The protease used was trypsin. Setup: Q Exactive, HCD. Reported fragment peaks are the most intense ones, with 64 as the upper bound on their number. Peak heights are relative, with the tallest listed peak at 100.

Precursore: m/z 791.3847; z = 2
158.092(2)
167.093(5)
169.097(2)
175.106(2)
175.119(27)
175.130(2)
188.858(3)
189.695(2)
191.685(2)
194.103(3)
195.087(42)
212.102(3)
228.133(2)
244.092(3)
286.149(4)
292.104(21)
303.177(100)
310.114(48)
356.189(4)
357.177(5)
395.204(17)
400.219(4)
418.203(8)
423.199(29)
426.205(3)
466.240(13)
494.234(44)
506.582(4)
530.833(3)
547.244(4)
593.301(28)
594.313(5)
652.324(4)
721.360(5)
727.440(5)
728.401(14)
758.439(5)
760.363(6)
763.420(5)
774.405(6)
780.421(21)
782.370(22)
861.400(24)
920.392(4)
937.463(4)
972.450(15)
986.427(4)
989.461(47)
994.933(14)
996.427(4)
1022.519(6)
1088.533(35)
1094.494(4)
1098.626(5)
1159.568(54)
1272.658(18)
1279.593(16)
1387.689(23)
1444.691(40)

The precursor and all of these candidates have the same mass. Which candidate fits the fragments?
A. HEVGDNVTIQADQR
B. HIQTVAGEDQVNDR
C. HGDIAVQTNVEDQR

Answer: C, HGDIAVQTNVEDQR. Matched b and y ion counts: 7 for A, 2 for B and 19 for C.

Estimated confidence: 99%
Fragment assignments: y2 = 303.177 | y10 = 1159.568 | b3 = 310.114 | y8 = 989.461 | b5 = 494.234 | b2 = 195.087 | y13 = 1444.691 | y9 = 1088.533 | b4 = 423.199 | b6 = 593.301 | y1 = 175.119 | y7 = 861.400 | y12 = 1387.689 | p-H2O^2 = 782.370 | b3-H2O = 292.104 | y11 = 1272.658 | a4 = 395.204 | b12 = 1279.593 | a5 = 466.240 | y3 = 418.203 | y6 = 760.363 | int(GDIA) = 357.177 | b7 = 721.360 | a2 = 167.093 | int(AVQT) = 400.219 | y2-NH3 = 286.149 | y4 = 547.244 | int(DQ) = 244.092 | int(VQ) = 228.133 | y1-NH3 = 158.092